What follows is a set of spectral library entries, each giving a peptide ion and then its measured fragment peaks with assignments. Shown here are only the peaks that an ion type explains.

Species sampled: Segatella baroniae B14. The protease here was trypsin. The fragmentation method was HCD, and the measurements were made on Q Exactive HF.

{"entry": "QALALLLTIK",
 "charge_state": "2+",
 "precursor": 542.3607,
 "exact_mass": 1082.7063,
 "peakList": [[84.045, 156, "Imm-Q-NH3"], [84.081, 140, "Imm-K-NH3"], [86.097, 999, "Imm-L/I"], [101.071, 103, "a1+"], [129.102, 216, "y1-H2O+"], [130.087, 153, "y1-NH3+"], [147.113, 311, "y1+"], [157.134, 124, "AL-CO internal"], [172.108, 180, "a2+"], [182.093, 217, "b2-H2O+"], [183.077, 58, "b2-NH3+"], [185.128, 98, "AL internal"], [187.145, 35, "LT-CO internal"], [197.129, 34, "LT-H2O internal"], [199.182, 37, "LL-CO internal"], [200.103, 160, "b2+"], [215.138, 43, "LT internal"], [227.175, 61, "LL internal"], [260.197, 144, "y2+"], [295.177, 66, "b3-H2O+"], [296.160, 357, "b3-NH3+"], [298.211, 90, "LAL internal"], [310.212, 61, "LLT-H2O internal"], [313.187, 123, "b3+"], [328.222, 59, "LLT internal"], [361.244, 241, "y3+"], [366.214, 67, "b4-H2O+"], [367.197, 242, "b4-NH3+"], [411.297, 65, "LALL internal"], [441.309, 47, "LLLT internal"], [456.318, 35, "y4-H2O+"], [474.329, 183, "y4+"], [479.298, 88, "b5-H2O+"], [480.284, 65, "b5-NH3+"], [533.355, 499, "precursor-H2O++"], [587.413, 351, "y5+"], [592.382, 159, "b6-H2O+"], [700.498, 339, "y6+"], [705.464, 79, "b7-H2O+"], [771.534, 382, "y7+"], [806.519, 49, "b8-H2O+"], [807.505, 24, "b8-NH3+"], [884.616, 250, "y8+"], [955.651, 34, "y9+"]]}
ID confidence: high, 99%

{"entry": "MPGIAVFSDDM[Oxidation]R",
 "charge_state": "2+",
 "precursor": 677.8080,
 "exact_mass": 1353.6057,
 "peakList": [[104.053, 369, "Imm-M"], [120.081, 161, "Imm-F"], [175.119, 147, "y1+"], [201.105, 149, "a2+"], [229.098, 426, "b2+"], [258.155, 458, "y2-CH4SO+"], [286.121, 757, "b3+"], [322.154, 522, "y2+"], [371.211, 750, "a4+"], [373.181, 107, "y3-CH4SO+"], [399.205, 531, "b4+"], [437.180, 144, "y3+"], [442.249, 87, "a5+"], [470.244, 184, "b5+"], [575.241, 161, "y5-CH4SO+"], [580.292, 166, "y11-CH4SO++"], [612.288, 234, "y11++"], [639.240, 261, "y5+"], [722.309, 569, "y6-CH4SO+"], [786.307, 600, "y6+"], [821.379, 483, "y7-CH4SO+"], [885.375, 435, "y7+"], [892.415, 999, "y8-CH4SO+"], [956.412, 678, "y8+"], [1005.501, 89, "y9-CH4SO+"], [1062.518, 372, "y10-CH4SO+"], [1126.516, 217, "y10+"], [1159.577, 122, "y11-CH4SO+"]]}
ID confidence: high, 99%

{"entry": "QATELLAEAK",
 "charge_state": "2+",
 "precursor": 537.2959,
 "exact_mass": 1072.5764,
 "peakList": [[84.045, 218, "Imm-E-H2O"], [84.081, 284, "Imm-K-NH3"], [86.097, 999, "Imm-L/I"], [101.071, 168, "a1+"], [102.055, 236, "Imm-E"], [129.102, 437, "y1-H2O+"], [130.086, 213, "y1-NH3+"], [147.113, 439, "y1+"], [172.108, 243, "a2+"], [182.093, 190, "b2-H2O+"], [183.077, 146, "b2-NH3+"], [200.103, 154, "b2+"], [200.138, 62, "y2-H2O+"], [201.122, 83, "y2-NH3+"], [218.150, 558, "y2+"], [283.141, 57, "b3-H2O+"], [284.124, 182, "b3-NH3+"], [301.151, 36, "b3+"], [314.171, 62, "LAE internal"], [329.182, 164, "y3-H2O+"], [344.183, 84, "TEL internal"], [347.193, 161, "y3+"], [413.166, 219, "b4-NH3+"], [418.230, 510, "y4+"], [427.256, 41, "ELLA internal"], [525.269, 132, "b5-H2O+"], [526.253, 90, "b5-NH3+"], [528.291, 800, "precursor-H2O++"], [531.314, 560, "y5+"], [638.351, 132, "b6-H2O+"], [639.337, 161, "b6-NH3+"], [644.398, 439, "y6+"], [709.390, 123, "b7-H2O+"], [710.376, 157, "b7-NH3+"], [755.431, 72, "y7-H2O+"], [773.440, 178, "y7+"], [838.431, 155, "b8-H2O+"], [874.489, 328, "y8+"], [909.465, 42, "b9-H2O+"], [945.526, 53, "y9+"]]}
ID confidence: high, 99%

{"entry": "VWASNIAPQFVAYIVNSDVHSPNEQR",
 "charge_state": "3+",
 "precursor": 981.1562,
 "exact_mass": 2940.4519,
 "peakList": [[202.082, 73, "SN internal"], [226.119, 136, "PQ internal"], [228.134, 361, "NI internal"], [258.160, 192, "a2+"], [273.120, 80, "ASN internal"], [286.155, 310, "b2+"], [303.177, 136, "y2+"], [315.166, 112, "SNI internal"], [357.193, 115, "b3+"], [373.186, 184, "PQF internal"], [386.203, 145, "ASNI internal"], [444.226, 148, "b4+"], [472.255, 229, "PQFV internal"], [528.249, 132, "y4-H2O+"], [540.262, 89, "b5-H2O+"], [541.238, 91, "b5-NH3+"], [543.294, 210, "PQFVA internal"], [643.316, 537, "y5+"], [654.325, 126, "b6-NH3+"], [671.359, 228, "b6+"], [691.325, 79, "y12++"], [706.355, 234, "PQFVAY internal"], [730.349, 428, "y6+"], [742.381, 95, "b7+"], [864.919, 124, "y15++"], [867.407, 304, "y7+"], [966.480, 362, "y8+"], [987.988, 94, "y17++"], [1081.500, 138, "y9+"], [1091.532, 131, "y19-H2O++"], [1100.545, 999, "y19++"], [1127.058, 110, "y20-H2O++"], [1127.541, 146, "y20-NH3++"], [1136.067, 654, "y20++"], [1168.535, 186, "y10+"], [1192.598, 94, "y21++"], [1282.572, 490, "y11+"], [1284.620, 120, "y23-NH3++"], [1293.156, 91, "y23++"], [1328.651, 166, "y24++"], [1381.647, 636, "y12+"], [1494.734, 374, "y13+"], [1657.781, 360, "y14+"], [1728.828, 554, "y15+"], [1827.892, 168, "y16+"], [1974.959, 87, "y17+"], [2200.058, 151, "y19+"]]}
ID confidence: high, 99%